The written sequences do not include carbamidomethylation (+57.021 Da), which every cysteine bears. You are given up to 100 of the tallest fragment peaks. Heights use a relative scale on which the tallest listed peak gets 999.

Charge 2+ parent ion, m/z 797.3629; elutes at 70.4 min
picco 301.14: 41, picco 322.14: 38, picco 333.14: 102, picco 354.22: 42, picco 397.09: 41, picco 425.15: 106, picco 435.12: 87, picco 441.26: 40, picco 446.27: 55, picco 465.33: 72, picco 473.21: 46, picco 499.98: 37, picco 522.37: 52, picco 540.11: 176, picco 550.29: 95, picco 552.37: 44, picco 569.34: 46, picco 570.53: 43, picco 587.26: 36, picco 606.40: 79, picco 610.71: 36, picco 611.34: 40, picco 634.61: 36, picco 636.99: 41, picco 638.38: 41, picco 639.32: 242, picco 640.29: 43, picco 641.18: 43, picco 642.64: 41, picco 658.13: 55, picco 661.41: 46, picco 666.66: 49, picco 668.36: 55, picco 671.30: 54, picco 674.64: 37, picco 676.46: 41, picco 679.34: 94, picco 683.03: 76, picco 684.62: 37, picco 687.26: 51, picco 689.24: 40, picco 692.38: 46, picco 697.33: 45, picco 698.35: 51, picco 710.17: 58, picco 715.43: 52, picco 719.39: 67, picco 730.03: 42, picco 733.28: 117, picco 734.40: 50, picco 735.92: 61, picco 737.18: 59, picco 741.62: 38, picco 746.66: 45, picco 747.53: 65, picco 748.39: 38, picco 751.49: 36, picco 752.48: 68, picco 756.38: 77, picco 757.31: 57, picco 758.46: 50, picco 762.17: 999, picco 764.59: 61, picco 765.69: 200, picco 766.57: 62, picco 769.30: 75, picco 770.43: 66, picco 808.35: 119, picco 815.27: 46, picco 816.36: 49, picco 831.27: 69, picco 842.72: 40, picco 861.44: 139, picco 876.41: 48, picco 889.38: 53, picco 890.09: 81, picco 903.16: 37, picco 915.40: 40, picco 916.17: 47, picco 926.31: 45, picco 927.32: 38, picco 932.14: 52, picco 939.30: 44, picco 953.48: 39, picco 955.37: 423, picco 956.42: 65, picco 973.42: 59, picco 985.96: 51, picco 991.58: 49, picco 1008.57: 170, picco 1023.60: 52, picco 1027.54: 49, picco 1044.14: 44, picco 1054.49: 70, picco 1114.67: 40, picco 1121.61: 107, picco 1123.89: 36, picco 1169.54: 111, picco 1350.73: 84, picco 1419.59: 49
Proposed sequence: [Gln->pyro-Glu]-QQNADVFEEDIFR
Estimated confidence: 99%
Mods: cyclisation to pyroglutamate on the N-terminus | Elemental formula: C70H100N18O25 | Precursor error: +0.3 ppm | Intensity explained: 27% | Cleavages seen: 10 of 12 | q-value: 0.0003 | Organism: Trypanosoma cruzi | Measured neutral mass: 1592.711 Da | Stretches of unproven order: Q1-N3
Marked peaks: 322.14: y2+ | 435.12: y3+ | 550.29: y4+ | 679.34: y5+ | 808.35: y6+ | 955.37: y7+ | 1054.49: y8+ | 1169.54: y9+ | 354.22: b3+ | 425.15: b4+ | 540.11: b5+ | 639.32: b6+ | 915.40: b8+ | 1419.59: b12+ | 769.30: b7-NH3+ | 397.09: a4+ | 733.28: y12-H2O++ or y12-NH3++ | 640.29: b6+ 13C | 956.42: y7+ 13C

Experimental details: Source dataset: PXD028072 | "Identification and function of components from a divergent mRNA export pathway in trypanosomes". The sample material stems from Trypanosoma cruzi Dm28c. The sample: strain: Dm28c; treatment: pull-down bait TcSub2. Enzyme used for proteolysis: trypsin. Recorded on LTQ Orbitrap XL ETD. Expect fragment mass errors of up to 0.5 m/z.